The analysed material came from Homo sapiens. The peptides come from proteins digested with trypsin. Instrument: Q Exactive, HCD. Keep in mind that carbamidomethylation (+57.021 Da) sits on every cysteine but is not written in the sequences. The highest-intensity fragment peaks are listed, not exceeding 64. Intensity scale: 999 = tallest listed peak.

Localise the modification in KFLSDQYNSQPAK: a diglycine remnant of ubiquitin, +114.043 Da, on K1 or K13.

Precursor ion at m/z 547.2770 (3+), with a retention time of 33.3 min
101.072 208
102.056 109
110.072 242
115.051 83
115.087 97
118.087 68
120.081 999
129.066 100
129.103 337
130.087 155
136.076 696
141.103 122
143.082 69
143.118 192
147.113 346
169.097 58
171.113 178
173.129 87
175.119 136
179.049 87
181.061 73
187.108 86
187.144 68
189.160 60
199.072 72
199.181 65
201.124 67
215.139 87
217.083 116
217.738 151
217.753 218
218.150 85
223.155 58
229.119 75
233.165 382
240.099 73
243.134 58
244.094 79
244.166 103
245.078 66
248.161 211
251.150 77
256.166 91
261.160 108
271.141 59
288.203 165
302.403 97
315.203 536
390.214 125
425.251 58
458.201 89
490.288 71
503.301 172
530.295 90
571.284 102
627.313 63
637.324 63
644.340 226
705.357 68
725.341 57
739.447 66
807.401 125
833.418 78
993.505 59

The observation of y1 at 147.113, y3 at 315.203 and b3 at 503.301 is consistent with K1 and inconsistent with K13. With the modification at K1, the peptide reads K[GG]FLSDQYNSQPAK.

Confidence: 0.99
Peaks accounted for:
101.072: imm(Q)
120.081: imm(F)
129.103: y1-18
130.087: y1-17
136.076: imm(Y)
141.103: int(PA-28)
147.113: y1
169.097: int(PA)
201.124: y2-17
218.150: y2
233.165: int(FL-28)
244.094: int(DQ)
261.160: int(FL)
315.203: y3
390.214: b2
425.251: y4-18
503.301: b3
530.295: y5
627.313: y6-17
644.340: y6
705.357: b5
807.401: y7
833.418: b6